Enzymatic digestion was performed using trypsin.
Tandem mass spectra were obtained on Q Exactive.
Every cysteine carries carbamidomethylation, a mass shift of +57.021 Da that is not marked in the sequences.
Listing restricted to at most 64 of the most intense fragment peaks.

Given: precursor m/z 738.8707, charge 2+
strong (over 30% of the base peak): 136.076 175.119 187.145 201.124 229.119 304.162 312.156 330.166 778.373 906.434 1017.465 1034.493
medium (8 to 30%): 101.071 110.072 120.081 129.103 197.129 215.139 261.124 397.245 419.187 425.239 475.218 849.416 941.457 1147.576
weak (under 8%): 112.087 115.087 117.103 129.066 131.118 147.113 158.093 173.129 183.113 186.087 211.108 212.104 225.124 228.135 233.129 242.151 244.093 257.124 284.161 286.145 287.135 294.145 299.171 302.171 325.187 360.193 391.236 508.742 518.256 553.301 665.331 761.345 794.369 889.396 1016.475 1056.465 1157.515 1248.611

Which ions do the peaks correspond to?
imm(Q): 101.071
imm(R-17): 112.087
GA internal: 129.066
imm(Y): 136.076
y1-17: 158.093
y1: 175.119
QG internal: 186.087
LT-28 internal: 187.145
LT-18 internal: 197.129
a2: 201.124
b2-18: 211.108
LT internal: 215.139
b2: 229.119
PY-28 internal: 233.129
LQ internal: 242.151
QGA internal: 257.124
PY internal: 261.124
y2-17: 287.135
LQG internal: 299.171
a3: 302.171
y2: 304.162
b3-18: 312.156
b3: 330.166
PYV internal: 360.193
y3: 419.187
b4-18: 425.239
PYVD internal: 475.218
y9-18^2: 508.742
y4: 518.256
b5-18: 553.301
y6-17: 761.345
y6: 778.373
y7: 849.416
y8-17: 889.396
y8: 906.434
y9-18: 1016.475
y9-17: 1017.465
y9: 1034.493
y10: 1147.576
y11: 1248.611

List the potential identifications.
DLTLQGAPYVDER, confident, 99%

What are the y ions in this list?
y1, y2, y3, y4, y6, y7, y8, y9, y10 and y11.

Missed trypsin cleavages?
No missed sites.

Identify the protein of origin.
Large ribosomal subunit protein bL21m (mrpl49, Q7SGE5), residues 151 to 163.